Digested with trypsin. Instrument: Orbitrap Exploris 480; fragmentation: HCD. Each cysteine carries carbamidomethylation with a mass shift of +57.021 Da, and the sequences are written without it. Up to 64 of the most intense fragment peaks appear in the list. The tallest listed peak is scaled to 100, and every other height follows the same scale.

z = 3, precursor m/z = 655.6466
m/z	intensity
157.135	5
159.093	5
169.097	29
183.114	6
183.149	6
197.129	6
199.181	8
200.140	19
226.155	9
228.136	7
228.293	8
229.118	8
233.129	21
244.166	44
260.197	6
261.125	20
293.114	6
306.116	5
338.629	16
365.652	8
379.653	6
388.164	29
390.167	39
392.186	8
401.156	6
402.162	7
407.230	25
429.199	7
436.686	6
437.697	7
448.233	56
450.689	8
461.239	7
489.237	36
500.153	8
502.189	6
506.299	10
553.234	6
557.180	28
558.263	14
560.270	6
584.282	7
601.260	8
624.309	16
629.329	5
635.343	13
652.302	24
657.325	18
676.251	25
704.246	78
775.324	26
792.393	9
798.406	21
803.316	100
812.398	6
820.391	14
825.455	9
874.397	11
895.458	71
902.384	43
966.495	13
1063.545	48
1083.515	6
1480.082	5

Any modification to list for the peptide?
No, none to report.

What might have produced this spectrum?
SDCHGFVVPAPYEVYPK (confidence 99%)

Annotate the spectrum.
{"169.097": "internal PA", "197.129": "internal VP", "226.155": "y2-H2O", "229.118": "internal EV", "233.129": "internal PY-CO", "244.166": "y2", "261.125": "internal PY", "293.114": "internal YE", "390.167": "internal PYE", "402.162": "b7²⁺", "407.230": "y3", "448.233": "y7²⁺", "489.237": "internal PYEV", "500.153": "b4", "502.189": "internal CHGF", "506.299": "y4", "557.180": "b5", "635.343": "y5", "652.302": "internal PYEVY", "657.325": "internal PAPYEV", "676.251": "a6", "704.246": "b6", "775.324": "a7", "798.406": "y6", "803.316": "b7", "895.458": "y7", "902.384": "b8", "966.495": "y8", "1063.545": "y9"}

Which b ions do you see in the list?
b4, b5, b6, b7 and b8.

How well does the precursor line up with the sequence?
Calc. m/z 655.6452, error +2.1 ppm.

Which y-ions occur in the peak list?
y2, y3, y4, y5, y6, y7, y8 and y9.

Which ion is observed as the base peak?
m/z 803.316 is labelled b7, which refers to the first 7 residues (SDCHGFV), charge 1+.